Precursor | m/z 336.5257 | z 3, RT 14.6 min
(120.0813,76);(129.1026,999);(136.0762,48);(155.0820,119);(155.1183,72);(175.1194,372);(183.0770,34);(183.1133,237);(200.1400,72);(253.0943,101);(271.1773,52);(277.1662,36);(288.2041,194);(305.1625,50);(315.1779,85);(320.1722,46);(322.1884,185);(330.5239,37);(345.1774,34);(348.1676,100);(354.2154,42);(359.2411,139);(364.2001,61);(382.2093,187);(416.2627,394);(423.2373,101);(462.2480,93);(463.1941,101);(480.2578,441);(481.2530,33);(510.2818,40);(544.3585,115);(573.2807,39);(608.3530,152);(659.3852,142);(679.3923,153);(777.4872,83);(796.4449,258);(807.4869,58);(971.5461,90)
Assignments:
175.1194  y1
322.1884  y2
423.2373  y3
480.2578  y4
608.3530  y5
679.3923  y6
807.4869  y7
305.1625  y2-17
462.2480  y4-18
183.0770  b2-18
382.2093  b4-18
330.5239  precursor-18(3+)
271.1773  AKA internal
120.0813  F immonium
Best hit: EAKAKGTFR
Confidence in the match: secure
PTMs: none
Formula: C44H74N14O13
Theoretical neutral mass: 1006.5560 Da
Error: -0.7 ppm
Matched intensity: 35%
Protein match: Transcription elongation factor A protein-like 9 (TCEAL9, Q9UHQ7)
Residues: 38-46
Organism: Homo sapiens
Precursor neutral mass: 1006.555 Da
Order not fixed by the main ion series: E1-A2

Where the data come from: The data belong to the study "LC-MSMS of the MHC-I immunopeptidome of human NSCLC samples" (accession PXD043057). The sample originates from Homo sapiens. Conditions of this sample: material: lung tumor tissue; clinical group: non-small cell lung carcinoma; extract: MHC class I immunoprecipitation (W6/32), eluted peptides. The analysis was done without digesting the sample with a protease. The data come from orbitrap.